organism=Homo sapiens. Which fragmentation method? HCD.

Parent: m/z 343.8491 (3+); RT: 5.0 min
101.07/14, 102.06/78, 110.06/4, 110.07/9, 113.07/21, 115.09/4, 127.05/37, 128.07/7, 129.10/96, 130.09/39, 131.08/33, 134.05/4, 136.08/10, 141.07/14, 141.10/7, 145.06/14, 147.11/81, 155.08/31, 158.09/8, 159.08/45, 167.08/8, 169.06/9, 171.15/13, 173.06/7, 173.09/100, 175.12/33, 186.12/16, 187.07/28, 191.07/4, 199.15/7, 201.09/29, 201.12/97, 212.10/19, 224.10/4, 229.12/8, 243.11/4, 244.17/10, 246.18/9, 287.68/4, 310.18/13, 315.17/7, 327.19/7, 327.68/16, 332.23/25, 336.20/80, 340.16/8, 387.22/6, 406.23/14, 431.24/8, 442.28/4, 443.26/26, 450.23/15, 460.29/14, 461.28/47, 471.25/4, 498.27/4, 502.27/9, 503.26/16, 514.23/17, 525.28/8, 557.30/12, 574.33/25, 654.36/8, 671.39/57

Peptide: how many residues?
Its length is 10 residues.

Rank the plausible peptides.
AEGTPNQGKK
ID confidence: 0.99

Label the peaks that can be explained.
147.11 y1 +K
332.23 y3 +GK
460.29 y4 +Q
574.33 y5 +N
671.39 y6 +P
336.20 y6^2+
201.09 b2 +AE
129.10 y1-H2O
130.09 y1-NH3
442.28 y4-H2O
443.26 y4-NH3
557.30 y5-NH3
654.36 y6-NH3
327.68 y6-NH3^2+
406.23 y8-H2O^2+
173.09 a2
340.16 int(PNQ)
525.28 int(PNQGK)
101.07 Imm-Q
102.06 Imm-E